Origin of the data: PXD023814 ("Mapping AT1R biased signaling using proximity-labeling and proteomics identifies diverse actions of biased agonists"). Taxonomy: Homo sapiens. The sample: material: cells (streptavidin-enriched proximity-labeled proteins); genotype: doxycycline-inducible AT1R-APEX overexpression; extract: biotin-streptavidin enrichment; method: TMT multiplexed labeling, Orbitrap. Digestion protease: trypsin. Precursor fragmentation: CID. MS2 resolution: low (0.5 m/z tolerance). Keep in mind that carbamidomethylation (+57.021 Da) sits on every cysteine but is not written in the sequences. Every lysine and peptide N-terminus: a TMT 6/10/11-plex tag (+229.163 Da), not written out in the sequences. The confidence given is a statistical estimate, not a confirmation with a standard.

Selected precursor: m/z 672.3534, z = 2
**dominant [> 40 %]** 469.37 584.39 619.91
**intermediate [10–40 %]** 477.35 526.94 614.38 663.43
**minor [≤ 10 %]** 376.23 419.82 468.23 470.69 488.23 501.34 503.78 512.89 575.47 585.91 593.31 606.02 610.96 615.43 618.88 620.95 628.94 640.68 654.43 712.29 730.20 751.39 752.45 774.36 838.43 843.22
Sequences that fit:
1. TVAIHSDVDAS, probability 99%
Monoisotopic mass: 1342.6931 Da; Cleavages seen: 8 of 10; Source protein: Propionyl-CoA carboxylase alpha chain, mitochondrial (PCCA, P05165); Protein positions: 89-99; Protein's organism: Homo sapiens; Precursor neutral mass: 1342.692 Da; Termini: one end was not made by the enzyme; Order not fixed by the main ion series: T1-A3
Interpreted peaks: 730.20 = y7 | 501.34 = b3 | 614.38 = b4 | 751.39 = b5 | 376.23 = b5^2 | 838.43 = b6 | 477.35 = b7^2 | 526.94 = b8^2 | 584.39 = b9^2 | 619.91 = b10^2 | 488.23 = y5-H2O | 663.43 = precursor-H2O^2 | 615.43 = b4 13C | 752.45 = b5 13C